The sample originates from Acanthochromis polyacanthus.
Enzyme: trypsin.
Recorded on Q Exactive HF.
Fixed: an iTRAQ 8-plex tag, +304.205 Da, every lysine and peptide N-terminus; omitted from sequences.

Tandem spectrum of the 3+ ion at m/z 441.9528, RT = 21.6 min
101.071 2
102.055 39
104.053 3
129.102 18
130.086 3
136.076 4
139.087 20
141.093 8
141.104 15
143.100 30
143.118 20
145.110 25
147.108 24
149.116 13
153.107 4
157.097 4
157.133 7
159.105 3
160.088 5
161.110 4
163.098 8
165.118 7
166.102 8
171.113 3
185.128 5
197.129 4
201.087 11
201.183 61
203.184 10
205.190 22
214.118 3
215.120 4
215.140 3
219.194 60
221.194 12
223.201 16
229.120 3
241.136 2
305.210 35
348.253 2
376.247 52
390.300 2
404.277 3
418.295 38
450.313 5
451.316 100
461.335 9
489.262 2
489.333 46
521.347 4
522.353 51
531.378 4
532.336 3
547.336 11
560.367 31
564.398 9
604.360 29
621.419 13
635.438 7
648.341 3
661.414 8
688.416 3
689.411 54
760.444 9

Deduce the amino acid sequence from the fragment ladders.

Given a precursor m/z of 441.9528 and a charge of 3+, the neutral mass equals 1322.837 Da.

Stepping through the y ions from the C-terminus, beginning from water plus a proton (19.018):
y1 451.316: +432.298 = K(+304.21)
y2 522.353: +71.037 = A
y3 635.438: +113.085 = L/I
The gap from the last y ion to the whole peptide (MH+) is 688.41, which corresponds to an open gap

b series | from N-terminus | start H+ (1.007):
b1 376.247: +375.240 = A with the terminal +304.21
b2 489.333: +113.086 = L/I
b3 560.367: +71.034 = A
b4 689.411: +129.044 = E
Step from the final b ion to the whole peptide (MH+ - H2O): 616.42 = an open gap

We match the spectrum to ALAEIAK, calculated mass 1322.838 Da. The masses do not tell L from I, so that choice is not read from the ladders.

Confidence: 0.98
Peaks accounted for:
mz,ion
451.32,y1
522.35,y2
635.44,y3
376.25,b1
489.33,b2
560.37,b3
689.41,b4
348.25,a1
461.34,a2
661.41,a4
102.06,imm(E)
305.21,tag ion